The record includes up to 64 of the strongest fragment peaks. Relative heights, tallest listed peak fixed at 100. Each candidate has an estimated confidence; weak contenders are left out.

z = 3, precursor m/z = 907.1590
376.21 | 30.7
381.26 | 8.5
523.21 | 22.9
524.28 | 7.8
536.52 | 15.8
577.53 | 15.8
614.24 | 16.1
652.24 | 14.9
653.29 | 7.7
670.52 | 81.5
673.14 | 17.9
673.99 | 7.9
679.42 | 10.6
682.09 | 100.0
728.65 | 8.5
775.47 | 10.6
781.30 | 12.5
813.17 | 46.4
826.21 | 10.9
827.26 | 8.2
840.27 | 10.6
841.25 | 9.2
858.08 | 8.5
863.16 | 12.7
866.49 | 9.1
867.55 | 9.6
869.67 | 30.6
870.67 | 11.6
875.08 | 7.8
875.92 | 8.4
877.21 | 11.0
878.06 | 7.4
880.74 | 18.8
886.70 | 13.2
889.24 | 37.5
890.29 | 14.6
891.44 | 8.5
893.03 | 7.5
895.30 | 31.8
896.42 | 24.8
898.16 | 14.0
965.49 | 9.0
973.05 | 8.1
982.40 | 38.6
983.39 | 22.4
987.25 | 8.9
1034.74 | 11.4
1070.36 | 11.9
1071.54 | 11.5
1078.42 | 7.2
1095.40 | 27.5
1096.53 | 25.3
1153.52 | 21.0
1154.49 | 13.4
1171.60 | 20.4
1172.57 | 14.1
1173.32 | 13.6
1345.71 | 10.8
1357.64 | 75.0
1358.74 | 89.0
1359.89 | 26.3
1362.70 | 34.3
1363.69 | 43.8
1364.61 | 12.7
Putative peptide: [TMT6plex]-ILGTPTEETWPGILSNEEFK[TMT6plex]
Estimated confidence: 0.99
PTMs: a TMT 6/10/11-plex tag on the N-terminus and a TMT 6/10/11-plex tag on K20
Mass error: +1.1 ppm
Explained intensity: 51%
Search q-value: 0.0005
Protein's organism: Homo sapiens
Marked peaks:
376.21 | 30.7 [y1]
381.26 | 8.5 [unassigned]
523.21 | 22.9 [y2]
524.28 | 7.8 [y2 13C]
536.52 | 15.8 [unassigned]
577.53 | 15.8 [unassigned]
614.24 | 16.1 [b4]
652.24 | 14.9 [y3]
653.29 | 7.7 [y3 13C]
670.52 | 81.5 [b10-H2O^2]
673.14 | 17.9 [unassigned]
673.99 | 7.9 [unassigned]
679.42 | 10.6 [b10^2]
682.09 | 100.0 [y10^2]
728.65 | 8.5 [unassigned]
775.47 | 10.6 [unassigned]
781.30 | 12.5 [y4]
813.17 | 46.4 [b13^2]
826.21 | 10.9 [unassigned]
827.26 | 8.2 [unassigned]
840.27 | 10.6 [unassigned]
841.25 | 9.2 [unassigned]
858.08 | 8.5 [unassigned]
863.16 | 12.7 [unassigned]
866.49 | 9.1 [unassigned]
867.55 | 9.6 [unassigned]
869.67 | 30.6 [b14^2]
870.67 | 11.6 [unassigned]
875.08 | 7.8 [unassigned]
875.92 | 8.4 [unassigned]
877.21 | 11.0 [unassigned]
878.06 | 7.4 [unassigned]
880.74 | 18.8 [unassigned]
886.70 | 13.2 [unassigned]
889.24 | 37.5 [unassigned]
890.29 | 14.6 [unassigned]
891.44 | 8.5 [unassigned]
893.03 | 7.5 [unassigned]
895.30 | 31.8 [y5]
896.42 | 24.8 [unassigned]
898.16 | 14.0 [unassigned]
965.49 | 9.0 [unassigned]
973.05 | 8.1 [unassigned]
982.40 | 38.6 [y6]
983.39 | 22.4 [y6 13C]
987.25 | 8.9 [unassigned]
1034.74 | 11.4 [b17^2]
1070.36 | 11.9 [b8]
1071.54 | 11.5 [unassigned]
1078.42 | 7.2 [y7-NH3]
1095.40 | 27.5 [unassigned]
1096.53 | 25.3 [unassigned]
1153.52 | 21.0 [b9-H2O]
1154.49 | 13.4 [b9-H2O 13C]
1171.60 | 20.4 [b9]
1172.57 | 14.1 [unassigned]
1173.32 | 13.6 [unassigned]
1345.71 | 10.8 [unassigned]
1357.64 | 75.0 [b10]
1358.74 | 89.0 [unassigned]
1359.89 | 26.3 [unassigned]
1362.70 | 34.3 [y10]
1363.69 | 43.8 [unassigned]
1364.61 | 12.7 [unassigned]

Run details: Taxonomy: Homo sapiens. Sample details: material: cells (streptavidin-enriched proximity-labeled proteins); genotype: doxycycline-inducible AT1R-APEX overexpression; extract: biotin-streptavidin enrichment; method: TMT multiplexed labeling, Orbitrap. Digested with trypsin. Precursor fragmentation: CID. Fragment masses are of low resolution, good to about 0.5 m/z.